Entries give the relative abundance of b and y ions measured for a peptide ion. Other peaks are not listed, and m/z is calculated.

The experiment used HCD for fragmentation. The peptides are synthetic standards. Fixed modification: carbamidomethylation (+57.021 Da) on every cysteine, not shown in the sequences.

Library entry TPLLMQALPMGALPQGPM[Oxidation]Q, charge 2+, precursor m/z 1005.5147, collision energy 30
productMz 147.076, height 3, id y1
productMz 199.108, height 2, id b2
productMz 294.112, height 10, id y2
productMz 312.192, height 8, id b3
productMz 391.165, height 40, id y3
productMz 425.276, height 10, id b4
productMz 448.186, height 49, id y4
productMz 556.316, height 6, id b5
productMz 576.245, height 4, id y5
productMz 673.297, height 100, id y6
productMz 684.375, height 7, id b6
productMz 755.412, height 20, id b7
productMz 786.381, height 6, id y7
productMz 868.496, height 17, id b8
productMz 914.440, height 1, id y9
productMz 965.549, height 1, id b9
productMz 1096.589, height 1, id b10
productMz 1142.533, height 5, id y11
productMz 1153.611, height 1, id b11
productMz 1224.648, height 3, id b12
productMz 1337.732, height 2, id b13
productMz 1585.754, height 1, id y15

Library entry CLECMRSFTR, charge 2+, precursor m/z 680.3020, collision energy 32
productMz 175.119, height 100, id y1
productMz 274.122, height 59, id b2
productMz 403.165, height 25, id b3
productMz 479.223, height 52, id y7(2+)
productMz 510.267, height 25, id y4
productMz 850.337, height 25, id b6
productMz 937.369, height 22, id b7
productMz 1185.485, height 27, id b9

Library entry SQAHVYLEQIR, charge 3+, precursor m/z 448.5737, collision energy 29
productMz 175.119, height 22, id y1
productMz 208.634, height 1, id y3(2+)
productMz 212.601, height 1, id b4(2+)
productMz 216.098, height 19, id b2
productMz 262.135, height 3, id b5(2+)
productMz 273.156, height 1, id y4(2+)
productMz 287.135, height 2, id b3
productMz 288.203, height 20, id y2
productMz 343.666, height 4, id b6(2+)
productMz 400.208, height 2, id b7(2+)
productMz 411.229, height 2, id y6(2+)
productMz 416.262, height 66, id y3
productMz 424.194, height 23, id b4
productMz 460.764, height 1, id y7(2+)
productMz 464.730, height 1, id b8(2+)
productMz 523.262, height 30, id b5
productMz 528.759, height 1, id b9(2+)
productMz 529.293, height 20, id y8(2+)
productMz 545.304, height 100, id y4
productMz 564.812, height 36, id y9(2+)
productMz 628.841, height 4, id y10(2+)
productMz 658.388, height 48, id y5
productMz 686.326, height 36, id b6
productMz 799.410, height 10, id b7
productMz 821.452, height 40, id y6
productMz 920.520, height 25, id y7
productMz 928.452, height 2, id b8
productMz 1056.511, height 1, id b9
productMz 1057.579, height 1, id y8

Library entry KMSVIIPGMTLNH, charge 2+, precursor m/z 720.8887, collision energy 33
productMz 156.077, height 100, id y1
productMz 260.143, height 4, id b2
productMz 270.120, height 12, id y2
productMz 347.175, height 2, id b3
productMz 383.204, height 4, id y3
productMz 446.243, height 2, id b4
productMz 484.251, height 2, id y4
productMz 559.327, height 6, id b5
productMz 615.292, height 4, id y5
productMz 672.313, height 2, id y6
productMz 769.366, height 29, id y7
productMz 882.450, height 5, id y8
productMz 1058.574, height 2, id b10
productMz 1171.658, height 2, id b11
productMz 1181.635, height 3, id y11

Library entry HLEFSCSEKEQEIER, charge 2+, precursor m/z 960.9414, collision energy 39
productMz 175.119, height 33, id y1
productMz 251.150, height 100, id b2
productMz 304.162, height 6, id y2
productMz 380.193, height 16, id b3
productMz 417.246, height 19, id y3
productMz 527.261, height 6, id b4
productMz 546.288, height 6, id y4
productMz 614.293, height 2, id b5
productMz 654.298, height 2, id y10(2+)
productMz 674.347, height 21, id y5
productMz 697.814, height 3, id y11(2+)
productMz 771.349, height 2, id y12(2+)
productMz 803.389, height 13, id y6
productMz 931.484, height 21, id y7
productMz 1060.527, height 7, id y8
productMz 1147.559, height 17, id y9
productMz 1307.590, height 16, id y10
productMz 1394.622, height 18, id y11
productMz 1541.690, height 21, id y12
productMz 1670.733, height 24, id y13
productMz 1783.817, height 7, id y14

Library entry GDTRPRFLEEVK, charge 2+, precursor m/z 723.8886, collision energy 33
productMz 147.113, height 9, id y1
productMz 246.181, height 4, id y2
productMz 342.183, height 4, id b6(2+)
productMz 375.224, height 1, id y3
productMz 536.780, height 2, id b9(2+)
productMz 601.302, height 7, id b10(2+)
productMz 637.864, height 100, id y10(2+)
productMz 650.836, height 4, id b11(2+)
productMz 1017.573, height 4, id y8

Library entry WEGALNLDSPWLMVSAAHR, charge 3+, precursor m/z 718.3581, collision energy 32
productMz 175.119, height 34, id y1
productMz 312.178, height 9, id y2
productMz 316.129, height 22, id b2
productMz 373.151, height 15, id b3
productMz 383.215, height 22, id y3
productMz 444.188, height 7, id b4
productMz 454.252, height 46, id y4
productMz 541.284, height 100, id y5
productMz 557.272, height 6, id b5
productMz 584.308, height 28, id y10(2+)
productMz 627.824, height 12, id y11(2+)
productMz 640.353, height 73, id y6
productMz 671.315, height 9, id b6
productMz 771.393, height 97, id y7
productMz 798.901, height 8, id y14(2+)
productMz 855.443, height 6, id y15(2+)
productMz 884.477, height 54, id y8
productMz 899.426, height 6, id b8
productMz 919.473, height 11, id y17(2+)
productMz 983.994, height 4, id y18(2+)
productMz 986.458, height 10, id b9
productMz 1070.556, height 21, id y9
productMz 1167.609, height 47, id y10
productMz 1254.641, height 22, id y11
productMz 1269.590, height 14, id b11
productMz 1369.668, height 17, id y12
productMz 1382.674, height 5, id b12

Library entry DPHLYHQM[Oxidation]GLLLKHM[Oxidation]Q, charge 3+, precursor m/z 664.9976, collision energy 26
productMz 147.076, height 100, id y1
productMz 213.087, height 14, id b2
productMz 294.112, height 36, id y2
productMz 350.146, height 22, id b3
productMz 431.171, height 27, id y3
productMz 463.230, height 39, id b4
productMz 551.791, height 7, id y9(2+)
productMz 559.266, height 21, id y4
productMz 604.779, height 27, id b10(2+)
productMz 661.322, height 20, id b11(2+)
productMz 672.350, height 28, id y5
productMz 684.350, height 16, id y11(2+)
productMz 765.881, height 30, id y12(2+)
productMz 785.434, height 35, id y6
productMz 822.423, height 28, id y13(2+)
productMz 890.953, height 16, id y14(2+)
productMz 923.958, height 14, id b15(2+)

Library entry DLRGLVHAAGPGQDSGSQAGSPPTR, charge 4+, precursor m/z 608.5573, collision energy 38
productMz 175.119, height 42, id y1
productMz 229.118, height 7, id b2
productMz 235.640, height 22, id y4(2+)
productMz 373.219, height 22, id y3
productMz 385.219, height 3, id b3
productMz 396.230, height 39, id b7(2+)
productMz 431.748, height 27, id b8(2+)
productMz 467.267, height 15, id b9(2+)
productMz 470.272, height 66, id y4
productMz 492.251, height 4, id b15(3+)
productMz 495.778, height 67, id b10(2+)
productMz 544.304, height 9, id b11(2+)
productMz 555.325, height 10, id b5
productMz 557.304, height 17, id y5
productMz 572.815, height 33, id b12(2+)
productMz 614.326, height 100, id y6
productMz 636.844, height 29, id b13(2+)
productMz 654.393, height 35, id b6
productMz 685.363, height 78, id y7
productMz 694.357, height 30, id b14(2+)
productMz 737.873, height 5, id b15(2+)
productMz 766.384, height 9, id b16(2+)
productMz 791.452, height 18, id b7
productMz 809.900, height 6, id b17(2+)
productMz 813.421, height 14, id y8
productMz 862.489, height 14, id b8
productMz 873.930, height 3, id b18(2+)
productMz 900.453, height 4, id y9
productMz 933.526, height 21, id b9
productMz 957.475, height 5, id y10
productMz 990.548, height 13, id b10